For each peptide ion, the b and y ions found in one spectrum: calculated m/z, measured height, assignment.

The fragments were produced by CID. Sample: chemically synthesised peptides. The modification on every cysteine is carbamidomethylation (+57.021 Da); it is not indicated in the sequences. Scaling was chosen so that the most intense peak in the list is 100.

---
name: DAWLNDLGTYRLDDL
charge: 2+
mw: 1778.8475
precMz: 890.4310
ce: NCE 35
mz_values: [362.156, 373.151, 448.230, 475.240, 486.235, 533.282, 600.278, 631.341, 653.315, 704.359, 709.857, 715.305, 767.370, 794.404, 797.399, 824.884, 828.389, 832.918, 895.452, 952.473, 986.458, 1065.557, 1149.521, 1180.584, 1294.627, 1305.622, 1407.711, 1418.706, 1533.733, 1593.791, 1648.760]
intensity_values: [4, 31, 1, 14, 20, 1, 7, 63, 12, 9, 4, 18, 29, 38, 71, 46, 37, 7, 10, 100, 20, 31, 22, 28, 59, 46, 27, 22, 7, 1, 1]
ion: ["y3", "b3", "y7^2", "y4", "b4", "y9^2", "b5", "y5", "b11^2", "y12^2", "b12^2", "b6", "b13^2", "y6", "y13^2", "b14^2", "b7", "y14^2", "y7", "y8", "b9", "y9", "b10", "y10", "y11", "b11", "y12", "b12", "b13", "y13", "b14"]

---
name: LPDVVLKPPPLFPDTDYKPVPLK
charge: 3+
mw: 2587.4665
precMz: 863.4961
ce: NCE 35
mz_values: [260.197, 326.171, 341.237, 357.250, 383.247, 422.768, 425.239, 431.773, 456.318, 480.282, 480.300, 524.308, 528.826, 530.805, 553.371, 585.368, 636.845, 637.392, 658.902, 681.466, 707.429, 710.380, 765.487, 766.922, 815.448, 815.466, 844.529, 872.980, 954.511, 959.556, 959.592, 976.548, 1018.559, 1033.090, 1056.645, 1060.604, 1067.085, 1116.619, 1169.729, 1175.631, 1189.672, 1272.683, 1316.798, 1419.752, 1528.877, 1532.836, 1629.889, 1629.925, 1726.941, 1744.952, 1823.994, 1908.015]
intensity_values: [1, 5, 1, 13, 2, 4, 8, 1, 1, 2, 2, 22, 1, 11, 14, 3, 100, 100, 17, 6, 1, 26, 39, 13, 10, 10, 17, 1, 1, 7, 7, 35, 4, 34, 1, 9, 1, 19, 13, 6, 18, 47, 35, 3, 2, 1, 2, 2, 1, 2, 2, 1]
ion: ["y2", "b3", "y6^2", "y3", "b7^2", "y7^2", "b4", "b8^2", "y4", "y8^2", "b9^2", "b5", "b10^2", "y9^2", "y5", "b11^2", "y11^2", "b6", "b12^2", "y6", "b13^2", "y12^2", "b7", "y13^2", "y14^2", "b15^2", "y7", "b16^2", "b17^2", "y8", "b9", "y17^2", "b18^2", "y18^2", "b10", "y9", "b19^2", "b20^2", "b11", "y10", "y21^2", "y11", "b12", "y12", "b14", "y13", "y14", "b15", "y15", "b16", "y16", "b17"]

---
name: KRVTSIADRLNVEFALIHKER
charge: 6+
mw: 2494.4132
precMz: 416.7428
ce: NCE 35
mz_values: [128.762, 143.105, 144.757, 175.119, 190.443, 192.640, 216.632, 228.138, 229.150, 243.163, 252.829, 265.833, 285.161, 285.203, 289.512, 291.171, 304.162, 338.535, 341.703, 343.205, 343.221, 378.740, 380.900, 384.272, 398.245, 432.257, 433.764, 436.253, 451.937, 452.586, 490.281, 507.298, 514.304, 542.314, 543.974, 567.653, 569.315, 571.819, 572.352, 580.657, 604.336, 605.348, 621.354, 627.867, 643.042, 677.402, 678.375, 682.399, 685.436, 688.729, 731.427, 737.746, 741.923, 756.473, 774.441, 795.484, 812.968, 815.457, 850.976, 871.500, 907.518]
intensity_values: [1, 1, 1, 4, 1, 1, 1, 1, 1, 1, 1, 2, 2, 2, 3, 1, 1, 13, 6, 3, 3, 1, 2, 1, 21, 1, 23, 1, 100, 100, 1, 62, 1, 1, 5, 4, 1, 5, 4, 1, 1, 1, 1, 9, 1, 1, 1, 1, 1, 1, 1, 1, 3, 1, 1, 1, 1, 1, 1, 1, 1]
ion: ["b3^3", "b2^2", "y3^3", "y1", "y4^3", "b3^2", "y3^2", "y5^3", "b6^3", "b4^2", "b7^3", "y6^3", "y4^2", "b2", "y7^3", "b8^3", "y2", "y8^3", "y5^2", "b9^3", "b6^2", "b7^2", "b10^3", "b3", "y6^2", "y3", "y7^2", "b8^2", "b12^3", "y11^3", "y12^3", "y8^2", "b9^2", "y13^3", "b14^3", "b15^3", "y4", "y9^2", "b5", "y14^3", "y15^3", "b16^3", "y10^2", "b11^2", "b17^3", "b12^2", "y11^2", "y5", "b6", "b18^3", "b19^3", "y19^3", "b13^2", "b7", "b20^3", "y6", "y13^2", "b14^2", "b15^2", "b8", "b16^2"]

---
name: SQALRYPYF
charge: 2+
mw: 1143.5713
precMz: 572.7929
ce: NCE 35
mz_values: [166.086, 216.098, 278.664, 287.135, 329.150, 360.195, 373.187, 400.219, 408.722, 426.202, 465.248, 490.253, 529.277, 556.320, 589.266, 719.383, 745.367, 816.436, 858.451, 929.488, 979.500]
intensity_values: [4, 29, 1, 22, 6, 2, 1, 17, 18, 45, 2, 100, 2, 56, 40, 69, 27, 4, 29, 85, 31]
ion: ["y1", "b2", "b5^2", "b3", "y2", "b6^2", "y5^2", "b4", "b7^2", "y3", "y7^2", "b8^2", "y8^2", "b5", "y4", "b6", "y5", "b7", "y6", "y7", "b8"]

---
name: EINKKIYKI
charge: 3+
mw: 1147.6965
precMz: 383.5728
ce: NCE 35
mz_values: [130.602, 132.102, 212.134, 243.134, 243.140, 260.197, 268.676, 307.187, 332.723, 357.177, 396.771, 423.260, 445.261, 453.792, 485.272, 509.308, 536.344, 613.367, 664.439, 726.451, 792.534, 889.514, 906.577]
intensity_values: [1, 2, 1, 1, 1, 1, 7, 1, 2, 1, 1, 7, 2, 5, 1, 100, 4, 1, 1, 1, 1, 1, 1]
ion: ["y2^2", "y1", "y3^2", "b2", "b4^2", "y2", "y4^2", "b5^2", "y5^2", "b3", "y6^2", "y3", "b7^2", "y7^2", "b4", "b8^2", "y4", "b5", "y5", "b6", "y6", "b7", "y7"]

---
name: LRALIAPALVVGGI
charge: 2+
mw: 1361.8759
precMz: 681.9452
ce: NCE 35
mz_values: [246.145, 270.192, 341.230, 345.213, 368.247, 403.766, 444.282, 454.314, 460.308, 509.842, 557.366, 567.398, 625.403, 628.403, 638.435, 725.456, 735.488, 796.493, 806.525, 909.577, 919.609, 1018.677, 1022.661, 1093.698, 1117.746, 1174.767, 1231.788, 1249.799]
intensity_values: [5, 1, 1, 29, 1, 3, 13, 5, 21, 62, 5, 70, 1, 1, 59, 48, 2, 43, 12, 3, 40, 100, 1, 2, 26, 4, 3, 1]
ion: ["y3", "b2", "b3", "y4", "b7^2", "b8^2", "y5", "b4", "b9^2", "b10^2", "y6", "b5", "y13^2", "y7", "b6", "y8", "b7", "y9", "b8", "y10", "b9", "b10", "y11", "y12", "b11", "b12", "b13", "y13"]

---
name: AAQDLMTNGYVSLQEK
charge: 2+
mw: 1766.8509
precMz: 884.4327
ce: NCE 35
mz_values: [271.140, 276.155, 386.167, 404.214, 462.245, 499.251, 517.298, 519.267, 604.330, 630.292, 635.311, 703.398, 731.339, 749.366, 845.382, 866.462, 902.404, 923.483, 1037.526, 1065.467, 1138.574, 1164.535, 1251.567, 1269.614, 1364.651, 1382.698, 1492.710, 1497.725, 1621.753, 1625.784]
intensity_values: [1, 4, 16, 20, 1, 23, 20, 4, 100, 18, 1, 31, 12, 1, 14, 25, 4, 54, 23, 10, 38, 25, 6, 19, 4, 3, 3, 3, 1, 1]
ion: ["b3", "y2", "b4", "y3", "y8^2", "b5", "y4", "y9^2", "y5", "b6", "y11^2", "y6", "b7", "y13^2", "b8", "y7", "b9", "y8", "y9", "b10", "y10", "b11", "b12", "y11", "b13", "y12", "b14", "y13", "b15", "y14"]

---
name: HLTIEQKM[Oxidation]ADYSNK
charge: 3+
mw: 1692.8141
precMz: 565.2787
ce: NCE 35
mz_values: [174.598, 233.145, 251.150, 256.129, 261.156, 297.666, 348.188, 349.161, 352.198, 422.679, 425.743, 465.282, 486.726, 499.260, 511.251, 534.779, 550.756, 592.292, 594.325, 615.277, 626.278, 671.819, 673.824, 697.315, 717.340, 722.343, 722.383, 778.885, 844.351, 850.478, 972.445, 997.514, 1068.551, 1100.504, 1183.578, 1229.547, 1342.631]
intensity_values: [1, 1, 26, 1, 2, 1, 3, 1, 3, 8, 1, 5, 8, 4, 39, 6, 20, 39, 23, 2, 6, 8, 3, 16, 3, 100, 100, 35, 21, 13, 3, 1, 1, 1, 1, 1, 1]
ion: ["y3^2", "b4^2", "b2", "y4^2", "y2", "b5^2", "y3", "y6^2", "b3", "y7^2", "b7^2", "b4", "y8^2", "b8^2", "y4", "b9^2", "y9^2", "b10^2", "b5", "y10^2", "y5", "y11^2", "b11^2", "y6", "b12^2", "y12^2", "b6", "y13^2", "y7", "b7", "y8", "b8", "b9", "y9", "b10", "y10", "y11"]

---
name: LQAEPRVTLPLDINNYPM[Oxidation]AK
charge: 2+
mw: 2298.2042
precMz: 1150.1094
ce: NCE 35
mz_values: [365.185, 442.230, 462.238, 539.282, 553.322, 597.795, 625.301, 646.321, 667.377, 695.383, 723.919, 739.344, 753.387, 780.941, 794.452, 853.387, 880.972, 895.500, 929.498, 966.471, 994.019, 1008.584, 1077.057, 1081.498, 1093.567, 1105.636, 1194.582, 1218.720, 1291.635, 1333.747, 1404.719, 1446.832, 1505.767, 1560.874, 1604.835, 1674.917, 1760.936, 1837.981, 1857.989, 1935.033, 1987.032]
intensity_values: [1, 1, 30, 2, 1, 1, 6, 1, 3, 5, 1, 4, 1, 1, 6, 9, 1, 9, 80, 59, 7, 50, 4, 5, 4, 6, 1, 9, 27, 100, 4, 17, 3, 10, 1, 14, 1, 50, 2, 1, 1]
ion: ["y3", "b4", "y4", "b5", "b10^2", "y10^2", "y5", "y11^2", "b12^2", "b6", "b13^2", "y6", "y13^2", "b14^2", "b7", "y7", "y15^2", "b8", "y16^2", "y8", "y17^2", "b9", "b19^2", "y9", "y19^2", "b10", "y10", "b11", "y11", "b12", "y12", "b13", "y13", "b14", "y14", "b15", "y15", "b16", "y16", "b17", "y17"]

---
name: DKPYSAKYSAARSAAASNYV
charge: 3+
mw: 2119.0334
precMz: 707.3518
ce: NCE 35
mz_values: [244.129, 281.150, 296.142, 341.182, 395.193, 477.240, 482.225, 504.245, 505.257, 540.775, 553.262, 556.275, 584.291, 591.277, 624.299, 662.314, 713.360, 765.389, 782.368, 784.397, 790.409, 819.915, 863.431, 890.437, 920.453, 938.963, 953.473, 1001.984, 1003.010, 1009.506, 1040.505, 1080.543, 1111.542, 1167.575, 1182.579, 1330.639, 1338.680]
intensity_values: [3, 5, 1, 2, 2, 3, 4, 3, 1, 5, 2, 4, 8, 8, 7, 37, 1, 2, 3, 7, 10, 18, 14, 2, 100, 81, 4, 41, 9, 1, 3, 1, 5, 6, 2, 1, 1]
ion: ["b2", "y2", "b5^2", "b3", "y3", "b8^2", "y4", "b4", "y10^2", "y11^2", "y5", "b10^2", "y12^2", "b5", "y6", "b6", "b13^2", "y15^2", "y8", "b15^2", "b7", "b16^2", "b17^2", "y17^2", "b18^2", "y18^2", "b8", "b19^2", "y19^2", "y10", "b9", "y11", "b10", "y12", "b11", "y13", "b12"]

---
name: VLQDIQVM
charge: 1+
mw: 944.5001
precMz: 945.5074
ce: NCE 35
mz_values: [341.218, 377.185, 456.245, 490.269, 569.329, 605.296, 697.388, 733.355, 796.456, 846.439]
intensity_values: [2, 1, 19, 1, 23, 1, 32, 5, 100, 1]
ion: ["b3", "y3", "b4", "y4", "b5", "y5", "b6", "y6", "b7", "y7"]

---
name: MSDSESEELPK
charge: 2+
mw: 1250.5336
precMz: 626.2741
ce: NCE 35
mz_values: [219.080, 244.166, 308.171, 334.107, 351.687, 357.250, 416.208, 421.139, 486.292, 517.238, 550.181, 560.754, 615.335, 637.213, 702.367, 766.256, 831.409, 895.299, 918.441, 1008.383, 1033.468, 1105.435, 1120.500]
intensity_values: [21, 65, 1, 16, 1, 30, 1, 15, 19, 5, 30, 10, 23, 3, 100, 6, 42, 23, 49, 79, 98, 5, 65]
ion: ["b2", "y2", "y5^2", "b3", "y6^2", "y3", "y7^2", "b4", "y4", "y9^2", "b5", "y10^2", "y5", "b6", "y6", "b7", "y7", "b8", "y8", "b9", "y9", "b10", "y10"]

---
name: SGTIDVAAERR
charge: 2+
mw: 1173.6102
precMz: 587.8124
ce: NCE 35
mz_values: [175.119, 246.108, 301.672, 331.220, 351.206, 359.193, 408.720, 460.263, 465.262, 474.219, 515.786, 531.300, 544.296, 573.288, 602.337, 644.325, 701.405, 715.362, 816.432, 844.405, 929.516, 1000.506, 1087.585]
intensity_values: [6, 4, 3, 25, 100, 1, 4, 2, 4, 6, 5, 4, 2, 6, 5, 2, 11, 2, 4, 6, 1, 13, 1]
ion: ["y1", "b3", "y5^2", "y2", "y6^2", "b4", "y7^2", "y3", "y8^2", "b5", "y9^2", "y4", "y10^2", "b6", "y5", "b7", "y6", "b8", "y7", "b9", "y8", "b10", "y10"]